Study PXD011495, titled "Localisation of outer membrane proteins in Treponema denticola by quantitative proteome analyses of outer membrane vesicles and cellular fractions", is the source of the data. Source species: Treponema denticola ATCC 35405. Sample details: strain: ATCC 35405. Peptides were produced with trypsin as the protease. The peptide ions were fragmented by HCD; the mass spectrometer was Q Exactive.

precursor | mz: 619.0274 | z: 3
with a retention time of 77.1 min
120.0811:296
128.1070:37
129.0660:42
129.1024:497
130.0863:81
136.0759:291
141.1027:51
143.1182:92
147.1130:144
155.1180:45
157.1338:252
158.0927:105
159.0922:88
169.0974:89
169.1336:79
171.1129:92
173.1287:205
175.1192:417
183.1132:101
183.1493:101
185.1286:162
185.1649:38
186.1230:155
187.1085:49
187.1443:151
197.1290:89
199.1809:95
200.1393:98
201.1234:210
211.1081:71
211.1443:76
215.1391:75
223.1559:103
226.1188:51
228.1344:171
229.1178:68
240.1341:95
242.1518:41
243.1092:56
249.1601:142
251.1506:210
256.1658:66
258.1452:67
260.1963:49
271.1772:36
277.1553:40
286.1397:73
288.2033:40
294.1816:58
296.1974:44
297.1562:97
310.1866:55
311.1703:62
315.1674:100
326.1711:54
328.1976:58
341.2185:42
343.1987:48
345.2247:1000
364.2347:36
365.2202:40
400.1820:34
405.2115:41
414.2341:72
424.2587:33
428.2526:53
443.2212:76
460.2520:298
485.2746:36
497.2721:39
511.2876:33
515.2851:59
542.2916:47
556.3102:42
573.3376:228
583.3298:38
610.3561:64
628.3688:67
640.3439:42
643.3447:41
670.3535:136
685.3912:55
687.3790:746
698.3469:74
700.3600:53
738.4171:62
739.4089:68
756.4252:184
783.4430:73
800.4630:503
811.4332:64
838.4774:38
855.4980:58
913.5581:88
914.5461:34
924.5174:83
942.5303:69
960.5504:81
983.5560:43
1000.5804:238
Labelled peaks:
* 175.1192 = y1 +R
* 288.2033 = y2 +L
* 345.2247 = y3 +G
* 460.2520 = y4 +D
* 573.3376 = y5 +L
* 687.3790 = y6 +N
* 800.4630 = y7 +L
* 913.5581 = y8 +L
* 1000.5804 = y9 +S
* 186.1230 = b2 +GK
* 315.1674 = b3 +E
* 414.2341 = b4 +V
* 515.2851 = b5 +T
* 258.1452 = b5^2
* 628.3688 = b6 +I
* 685.3912 = b7 +G
* 343.1987 = b7^2
* 756.4252 = b8 +A
* 855.4980 = b9 +V
* 428.2526 = b9^2
* 942.5303 = b10 +S
* 158.0927 = y1-NH3
* 271.1772 = y2-NH3
* 328.1976 = y3-NH3
* 443.2212 = y4-NH3
* 556.3102 = y5-NH3
* 670.3535 = y6-NH3
* 783.4430 = y7-NH3
* 983.5560 = y9-NH3
* 169.0974 = b2-NH3
* 297.1562 = b3-H2O
* 497.2721 = b5-H2O
* 610.3561 = b6-H2O
* 738.4171 = b8-H2O
* 838.4774 = b9-NH3
* 924.5174 = b10-H2O
* 129.0660 = internal GA
* 143.1182 = internal IG-CO
* 171.1129 = internal IG
* 173.1287 = internal VT-CO
* 183.1132 = internal VT-H2O
* 187.1085 = internal VS
* 187.1443 = internal TI-CO
* 197.1290 = internal TI-H2O
* 200.1393 = internal LN-CO
* 201.1234 = internal VT
* 211.1081 = internal EV-H2O
* 215.1391 = internal TI
* 228.1344 = internal LN
* 229.1178 = internal EV
* 242.1518 = internal IGA
* 286.1397 = internal LDG
* 341.2185 = internal LLN
* 400.1820 = internal NLDG
Assignment: GKEVTIGAVSLLNLDGLR [0.99]
Modified residues: none; Chemical formula: C81H143N23O26; Matched intensity: 64%; Protein's organism: Treponema denticola; Measured neutral mass: 1854.060 Da; Order taken from the database: G1-K2